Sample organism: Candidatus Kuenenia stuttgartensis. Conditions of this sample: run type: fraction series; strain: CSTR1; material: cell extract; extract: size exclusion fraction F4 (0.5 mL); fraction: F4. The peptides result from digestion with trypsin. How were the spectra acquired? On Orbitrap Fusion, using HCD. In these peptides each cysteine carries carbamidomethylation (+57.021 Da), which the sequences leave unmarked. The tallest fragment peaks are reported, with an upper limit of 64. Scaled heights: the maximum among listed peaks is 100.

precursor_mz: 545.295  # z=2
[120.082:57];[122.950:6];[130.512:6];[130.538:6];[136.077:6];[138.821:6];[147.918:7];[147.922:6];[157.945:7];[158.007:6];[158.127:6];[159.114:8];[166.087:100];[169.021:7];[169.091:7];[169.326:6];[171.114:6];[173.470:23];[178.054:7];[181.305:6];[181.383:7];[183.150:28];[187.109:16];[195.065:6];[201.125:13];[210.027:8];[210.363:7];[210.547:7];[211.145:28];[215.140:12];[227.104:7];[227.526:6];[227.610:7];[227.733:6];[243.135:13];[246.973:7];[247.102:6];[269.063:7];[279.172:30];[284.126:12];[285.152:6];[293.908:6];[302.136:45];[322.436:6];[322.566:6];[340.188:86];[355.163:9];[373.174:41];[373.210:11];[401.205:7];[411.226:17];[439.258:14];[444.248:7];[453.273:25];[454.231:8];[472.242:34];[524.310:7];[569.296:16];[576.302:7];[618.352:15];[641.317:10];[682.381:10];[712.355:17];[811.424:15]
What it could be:
* VSDVAPIELF - 99%
Formula: C51H80N10O16
Cleavages seen: 8 of 9
Protein: Small ribosomal subunit protein uS7 (rpsG, Q1Q142)
Protein's organism: Kuenenia stuttgartiensis
Stretches of unproven order: V1-S2
Ions assigned: 120.082 (F immonium) | 159.114 (a2) | 166.087 (y1) | 187.109 (b2) | 279.172 (y2) | 284.126 (b3-H2O) | 302.136 (b3) | 340.188 (int(PIE)) | 373.174 (int(SDVA)) | 373.210 (a4) | 401.205 (b4) | 411.226 (int(APIE)) | 444.248 (a5) | 453.273 (int(PIEL)) | 454.231 (b5-H2O) | 472.242 (b5) | 569.296 (b6) | 618.352 (y5) | 682.381 (b7) | 811.424 (b8)